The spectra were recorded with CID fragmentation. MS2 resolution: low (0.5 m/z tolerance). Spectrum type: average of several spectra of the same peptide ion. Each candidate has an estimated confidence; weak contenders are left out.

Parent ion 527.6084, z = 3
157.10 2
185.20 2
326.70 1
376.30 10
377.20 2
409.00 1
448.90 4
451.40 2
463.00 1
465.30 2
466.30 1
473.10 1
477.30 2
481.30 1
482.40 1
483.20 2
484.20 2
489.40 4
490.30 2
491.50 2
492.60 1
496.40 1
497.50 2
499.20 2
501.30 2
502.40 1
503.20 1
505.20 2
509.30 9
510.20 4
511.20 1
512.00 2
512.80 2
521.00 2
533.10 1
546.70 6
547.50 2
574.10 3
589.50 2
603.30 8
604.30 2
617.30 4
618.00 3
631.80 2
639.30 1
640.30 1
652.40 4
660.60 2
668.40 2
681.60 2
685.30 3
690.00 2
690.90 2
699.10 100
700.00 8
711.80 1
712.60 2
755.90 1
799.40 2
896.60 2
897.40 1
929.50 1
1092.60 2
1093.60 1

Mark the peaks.
- y4, 376.30
- y5, 489.40
- y6, 652.40
- y8²⁺, 448.90
- y9²⁺, 505.20
- y10²⁺, 574.10
- y11²⁺, 617.30
- y12²⁺, 699.10
- b2, 185.20
- b6, 685.30
- b8²⁺, 465.30
- b9²⁺, 546.70
- b10²⁺, 603.30
- y12-H2O²⁺, 690.00
- y4 isotope, 377.20

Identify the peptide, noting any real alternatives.
AIYSHLPFYLGGDK (0.99)

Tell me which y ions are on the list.
y4, y5, y6, y8, y9, y10, y11 and y12.

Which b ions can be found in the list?
b2, b6, b8, b9 and b10.

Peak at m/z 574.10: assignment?
Assignment for m/z 574.10: y10²⁺, i.e. the last 10 residues (HLPFYLGGDK), charge 2+.

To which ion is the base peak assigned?
What appears at m/z 699.10 is y12²⁺, namely the last 12 residues (YSHLPFYLGGDK), charge 2+.